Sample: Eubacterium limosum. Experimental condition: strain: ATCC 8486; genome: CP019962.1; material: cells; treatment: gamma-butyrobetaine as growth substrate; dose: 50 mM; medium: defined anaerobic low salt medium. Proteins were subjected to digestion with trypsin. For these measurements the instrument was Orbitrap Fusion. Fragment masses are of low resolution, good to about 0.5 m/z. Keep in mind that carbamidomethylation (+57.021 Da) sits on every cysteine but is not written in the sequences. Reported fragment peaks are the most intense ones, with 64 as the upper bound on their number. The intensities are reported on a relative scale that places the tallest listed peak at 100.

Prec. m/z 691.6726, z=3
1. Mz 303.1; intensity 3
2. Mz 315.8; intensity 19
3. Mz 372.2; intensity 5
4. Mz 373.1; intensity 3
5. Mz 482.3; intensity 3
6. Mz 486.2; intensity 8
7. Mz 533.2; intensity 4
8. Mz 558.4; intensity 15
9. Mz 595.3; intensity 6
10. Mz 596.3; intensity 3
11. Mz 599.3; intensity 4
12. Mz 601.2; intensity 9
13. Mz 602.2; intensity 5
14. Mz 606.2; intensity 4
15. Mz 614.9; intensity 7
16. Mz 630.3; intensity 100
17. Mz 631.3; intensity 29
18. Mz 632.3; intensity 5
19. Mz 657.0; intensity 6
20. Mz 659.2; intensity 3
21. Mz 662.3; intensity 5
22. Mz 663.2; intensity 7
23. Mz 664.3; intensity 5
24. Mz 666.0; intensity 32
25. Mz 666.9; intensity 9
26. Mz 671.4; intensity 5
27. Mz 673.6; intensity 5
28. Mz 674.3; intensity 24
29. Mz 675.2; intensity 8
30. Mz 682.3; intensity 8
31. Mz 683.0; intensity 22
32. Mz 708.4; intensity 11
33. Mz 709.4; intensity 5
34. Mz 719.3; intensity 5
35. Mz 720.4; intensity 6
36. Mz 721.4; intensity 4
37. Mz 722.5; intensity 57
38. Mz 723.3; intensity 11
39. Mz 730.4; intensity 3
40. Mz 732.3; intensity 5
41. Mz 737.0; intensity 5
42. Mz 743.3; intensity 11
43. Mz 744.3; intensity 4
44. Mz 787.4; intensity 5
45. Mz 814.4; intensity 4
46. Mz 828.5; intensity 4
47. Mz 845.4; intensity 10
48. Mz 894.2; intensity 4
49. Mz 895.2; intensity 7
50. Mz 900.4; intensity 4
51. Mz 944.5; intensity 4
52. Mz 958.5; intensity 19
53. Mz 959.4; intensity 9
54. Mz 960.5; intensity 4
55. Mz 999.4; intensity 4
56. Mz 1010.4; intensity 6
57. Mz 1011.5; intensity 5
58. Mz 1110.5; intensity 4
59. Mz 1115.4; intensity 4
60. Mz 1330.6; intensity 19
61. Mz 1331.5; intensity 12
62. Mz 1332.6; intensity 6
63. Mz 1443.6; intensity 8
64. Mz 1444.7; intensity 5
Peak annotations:
- y2, 303.1
- y5^2, 315.8
- y6^2, 372.2
- y4, 533.2
- y10^2, 558.4
- b5, 601.2
- y11^2, 614.9
- y5, 630.3
- y5 M+1, 631.3
- y12-H2O^2, 662.3
- b12^2, 666.0
- y12^2, 671.4
- b13^2, 722.5
- b6, 732.3
- y13^2, 737.0
- y6, 743.3
- y6 M+1, 744.3
- y7, 814.4
- b7, 845.4
- b8, 958.5
- b8 M+1, 959.4
- y10, 1115.4
- b12, 1330.6
- b12 M+1, 1331.5
- b13, 1443.6
- b13 M+1, 1444.7
Candidate: LQEMVMLIGEDALPDDQR
Chance of being right: 0.99
Modifications: none | Elemental formula: C87H145N23O31S2 | Precursor error: +2.0 ppm | Matched intensity: 63% | Bond coverage: 9 of 17 | Protein: V-type ATP synthase alpha chain (atpA, A0AAC9QWM9) | Taxon: Eubacterium limosum | Residues whose order the peaks leave open: L1-V5, G9-D11, Q17-R18